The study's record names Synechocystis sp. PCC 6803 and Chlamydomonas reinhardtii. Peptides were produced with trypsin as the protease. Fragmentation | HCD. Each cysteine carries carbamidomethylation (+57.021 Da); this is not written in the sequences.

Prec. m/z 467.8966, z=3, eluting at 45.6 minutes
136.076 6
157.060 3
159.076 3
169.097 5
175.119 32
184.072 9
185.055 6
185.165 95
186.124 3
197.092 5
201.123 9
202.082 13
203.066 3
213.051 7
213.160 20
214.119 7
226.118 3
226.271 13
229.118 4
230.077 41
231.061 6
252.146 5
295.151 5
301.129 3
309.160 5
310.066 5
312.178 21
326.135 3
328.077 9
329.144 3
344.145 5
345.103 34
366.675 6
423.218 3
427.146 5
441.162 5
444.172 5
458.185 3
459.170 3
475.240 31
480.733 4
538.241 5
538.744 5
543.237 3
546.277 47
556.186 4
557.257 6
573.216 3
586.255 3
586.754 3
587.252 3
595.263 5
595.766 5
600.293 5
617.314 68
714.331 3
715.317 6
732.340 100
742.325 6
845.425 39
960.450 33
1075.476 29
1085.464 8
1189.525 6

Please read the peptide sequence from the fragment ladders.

Precursor at m/z 467.8966 and 3+, hence neutral mass 1400.668 Da.

y ions, from the C-terminus, starting at water plus a proton (19.018):
y1 175.119: +156.101 = R
y2 312.178: +137.059 = H
y3 475.240: +163.062 = Y
y4 546.277: +71.037 = A
y5 617.314: +71.037 = A
y6 732.340: +115.026 = D
y7 845.425: +113.085 = L/I
y8 960.450: +115.025 = D
y9 1075.476: +115.026 = D
y10 1189.525: +114.049 = N
Intact peptide (MH+) less the final y ion: 212.15 = a gap that could be L/I + V

b series, read from the N-terminus, beginning at a proton (1.007):
b2 213.160: +212.153 = a gap that could be L/I + V
b 557.257: +344.097 = a gap of unknown composition

The steps fix {212.153}NDDLDAAYHR, where a mass stands for residues that they leave open. L = Leu or Ile.

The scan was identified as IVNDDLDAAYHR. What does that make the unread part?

IV accounts for the 212.153 gap (calc. 212.152).
Calculated mass 1400.668 Da; observed 1400.668 Da.

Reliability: 99%
Assignments:
136.076 immonium Y
175.119 y1
185.165 a2
186.124 internal-VN-CO
201.123 internal-DL-CO
202.082 internal-ND-CO
203.066 internal-DD-CO
213.160 b2
214.119 internal-VN
229.118 internal-DL
230.077 internal-ND
231.061 internal-DD
295.151 y2-NH3
301.129 internal-YH
309.160 y5^2
312.178 y2
329.144 internal-VND
344.145 internal-DDL
345.103 internal-NDD
366.675 y6^2
423.218 y7^2
444.172 internal-VNDD
458.185 internal-NDDL
459.170 internal-DDLD
475.240 y3
480.733 y8^2
538.241 y9^2
538.744 y9^2 isotope
546.277 y4
557.257 b5
586.255 y10-H2O^2
586.754 y10-NH3^2
587.252 y10-NH3^2 isotope
595.263 y10^2
595.766 y10^2 isotope
600.293 y5-NH3
617.314 y5
714.331 y6-H2O
715.317 y6-NH3
732.340 y6
845.425 y7
960.450 y8
1075.476 y9
1189.525 y10